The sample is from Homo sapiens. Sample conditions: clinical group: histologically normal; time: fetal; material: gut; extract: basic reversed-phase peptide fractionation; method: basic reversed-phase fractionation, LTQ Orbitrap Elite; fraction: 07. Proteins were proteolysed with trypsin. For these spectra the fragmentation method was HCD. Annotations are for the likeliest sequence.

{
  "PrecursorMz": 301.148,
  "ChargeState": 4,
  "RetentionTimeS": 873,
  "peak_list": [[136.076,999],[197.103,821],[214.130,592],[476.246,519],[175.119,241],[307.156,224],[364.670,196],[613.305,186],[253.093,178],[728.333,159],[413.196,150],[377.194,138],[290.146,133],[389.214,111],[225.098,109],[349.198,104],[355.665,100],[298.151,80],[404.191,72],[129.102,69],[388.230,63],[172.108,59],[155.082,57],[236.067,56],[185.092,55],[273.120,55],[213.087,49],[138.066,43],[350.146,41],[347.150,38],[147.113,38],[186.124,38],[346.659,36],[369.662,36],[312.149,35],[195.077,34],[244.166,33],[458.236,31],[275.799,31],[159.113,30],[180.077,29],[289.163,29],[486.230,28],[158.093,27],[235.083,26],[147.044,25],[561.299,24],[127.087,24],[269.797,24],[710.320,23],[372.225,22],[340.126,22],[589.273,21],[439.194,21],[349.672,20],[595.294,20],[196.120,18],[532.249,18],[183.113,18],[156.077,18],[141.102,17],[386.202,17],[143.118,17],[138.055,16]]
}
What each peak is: y1 at 175.119, y2 at 290.146, y3 at 389.214, y4 at 476.246, y5 at 613.305, y5^2+ at 307.156, y6 at 728.333, y6^2+ at 364.670, y7^2+ at 413.196, y7^3+ at 275.799, b2 at 214.130, b3 at 377.194, b5 at 589.273, y1-NH3 at 158.093, y2-NH3 at 273.120, y4-H2O at 458.236, y5-H2O at 595.294, y5-H2O^2+ at 298.151, y6-H2O at 710.320, y6-H2O^2+ at 355.665, y7-H2O^2+ at 404.191, b2-H2O at 196.120, b2-NH3 at 197.103, a3 at 349.198, internal PD-CO at 185.092, internal PD at 213.087, internal HS at 225.098, internal DH at 253.093, internal DHS at 340.126, internal PDH at 350.146, internal DHSV at 439.194, internal RYPD at 532.249, imm(Y) at 136.076
Likeliest peptide: GRYPDHSVDR
Est. probability: 0.99
Modifications: none | Source protein: Scaffold attachment factor B1 (SAFB, Q15424) | Protein's organism: Homo sapiens | Neutral mass: 1200.563 Da | Order taken from the database: G1-R2